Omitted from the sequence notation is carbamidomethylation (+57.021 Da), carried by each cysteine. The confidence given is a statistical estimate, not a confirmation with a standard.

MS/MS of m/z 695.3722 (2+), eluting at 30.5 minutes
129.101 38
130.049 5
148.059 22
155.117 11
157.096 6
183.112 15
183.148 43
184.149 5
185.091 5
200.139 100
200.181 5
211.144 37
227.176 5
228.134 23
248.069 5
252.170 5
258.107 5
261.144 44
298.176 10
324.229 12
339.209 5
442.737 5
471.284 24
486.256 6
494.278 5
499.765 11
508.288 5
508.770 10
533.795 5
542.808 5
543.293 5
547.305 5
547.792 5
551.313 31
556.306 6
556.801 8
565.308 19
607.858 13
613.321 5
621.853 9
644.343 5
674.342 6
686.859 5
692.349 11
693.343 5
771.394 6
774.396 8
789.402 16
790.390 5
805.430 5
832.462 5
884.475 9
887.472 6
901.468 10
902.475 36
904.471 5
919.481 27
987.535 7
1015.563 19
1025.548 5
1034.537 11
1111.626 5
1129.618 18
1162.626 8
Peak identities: 148.059 y1, 261.144 y2, 471.284 y4, 1034.537 y9, 1162.626 y10, 228.134 b2, 644.343 b5, 919.481 b8, 508.770 b9++, 1129.618 b10, 565.308 b10++, 621.853 b11++, 130.049 y1-H2O, 339.209 b3-NH3, 901.468 b8-H2O, 499.765 b9-H2O++, 556.306 b10-H2O++, 556.801 b10-NH3++, 200.139 a2, 686.859 prec-NH3++, 211.144 internal PL, 227.176 internal LL, 298.176 internal SPL, 324.229 internal PLL
Likeliest peptide: NLKKCSTSPLLE (confidence 99%)
PTMs: only the fixed ones | Precursor error: -2.5 ppm | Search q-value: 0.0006 | Source protein: Lactotransferrin (LTF, P02788) | Location: 692-703 | Protein's organism: Homo sapiens | Observed mass: 1388.730 Da | Order taken from the database: N1-L2, K4-C5, S6-S8

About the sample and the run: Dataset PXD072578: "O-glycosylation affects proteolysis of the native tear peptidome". Organism: Homo sapiens. Experimental condition: material: tear fluid; extract: endogenous peptides (10 kDa filtrate). Keep in mind that nobody digested this sample with a protease before measuring it. Measured on Orbitrap Eclipse (HCD).